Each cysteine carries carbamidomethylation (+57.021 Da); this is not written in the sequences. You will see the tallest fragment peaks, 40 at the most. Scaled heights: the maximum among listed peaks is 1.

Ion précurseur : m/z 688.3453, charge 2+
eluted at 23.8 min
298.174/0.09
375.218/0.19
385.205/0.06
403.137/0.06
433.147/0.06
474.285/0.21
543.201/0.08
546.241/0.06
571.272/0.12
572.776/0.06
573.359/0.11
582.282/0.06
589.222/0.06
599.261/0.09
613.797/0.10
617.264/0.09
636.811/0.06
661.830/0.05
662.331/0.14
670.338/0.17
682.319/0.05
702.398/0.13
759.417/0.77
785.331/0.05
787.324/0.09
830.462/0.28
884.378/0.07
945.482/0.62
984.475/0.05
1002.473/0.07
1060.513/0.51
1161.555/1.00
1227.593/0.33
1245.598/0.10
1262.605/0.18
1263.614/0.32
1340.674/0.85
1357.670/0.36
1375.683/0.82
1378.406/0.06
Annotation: y3 +LDK at 375.22; y4 +V at 474.29; y5 +V at 573.36; y6 +E at 702.40; y7 +G at 759.42; y8 +A at 830.46; y9 +D at 945.48; y10 +D at 1060.51; y11 +T at 1161.56; y12 +T at 1262.61; b5 at 546.24; b6 +A at 617.26; y11-17(2+) at 572.78; y12-17 at 1245.60; b3-18 at 298.17; b6-18 at 599.26; b8-18 at 785.33; b9-18 at 884.38; precursor at 1375.68; int. GEVV at 385.21
Sequence: LTTDDAGEVVLDK (99%)
Modified residues: none | Chemical formula: C58H98N14O24 | Bond coverage: 10 of 12 | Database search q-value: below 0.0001 | Protein's organism: Periconia digitata | Residues the ladder does not order: L11-K13

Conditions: Species: Periconia digitata. Recorded for this sample: strain: Y3 (CNCM I-4278); material: mycelium. Proteolysis was carried out with trypsin. MS used: timsTOF Pro.